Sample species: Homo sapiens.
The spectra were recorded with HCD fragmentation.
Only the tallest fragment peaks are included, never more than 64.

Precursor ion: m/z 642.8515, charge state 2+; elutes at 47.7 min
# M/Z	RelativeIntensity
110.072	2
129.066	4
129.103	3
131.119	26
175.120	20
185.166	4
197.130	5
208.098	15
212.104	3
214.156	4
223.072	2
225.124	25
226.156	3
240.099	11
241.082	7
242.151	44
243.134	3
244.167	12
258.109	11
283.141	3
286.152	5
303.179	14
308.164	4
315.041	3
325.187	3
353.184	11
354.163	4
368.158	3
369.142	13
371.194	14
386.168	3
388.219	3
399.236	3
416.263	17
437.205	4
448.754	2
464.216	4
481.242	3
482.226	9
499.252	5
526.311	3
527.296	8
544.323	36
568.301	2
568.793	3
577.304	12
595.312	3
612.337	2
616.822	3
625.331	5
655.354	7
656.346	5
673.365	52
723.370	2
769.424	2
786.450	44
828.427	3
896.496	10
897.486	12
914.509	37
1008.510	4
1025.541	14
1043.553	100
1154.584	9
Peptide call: LQEQLEQLQR
Confidence: confident
Runners-up: none close
Modifications: none; Formula: C54H93N17O19; Share of listed intensity explained: 79%; Bonds covered: 8 of 9; Taxon: Homo sapiens; Precursor neutral mass: 1283.688 Da; Residues the ladder does not order: L1-Q2
What each peak is: y8 (1043.553) | y5 (673.365) | b2 (242.151) | y6 (786.450) | y7 (914.509) | y4 (544.323) | b2-NH3 (225.124) | y1 (175.120) | y3 (416.263) | y2 (303.179) | y8-H2O (1025.541) | b3 (371.194) | y7-NH3 (897.486) | y9-H2O++ (577.304) | b3-H2O (353.184) | internal-QE (258.109) | internal-QE-H2O (240.099) | y7-H2O (896.496) | b4-NH3 (482.226) | y9-NH3 (1154.584) | y4-NH3 (527.296) | y5-H2O (655.354) | y2-NH3 (286.152) | b4 (499.252) | a2 (214.156) | internal-QEQ-H2O (368.158) | y4-H2O (526.311) | y3-NH3 (399.236) | b4-H2O (481.242) | internal-LE (243.134) | b5-NH3 (595.312) | internal-QEQ (386.168) | b6-H2O (723.370) | y7-H2O++ (448.754) | b5 (612.337) | y6-NH3 (769.424)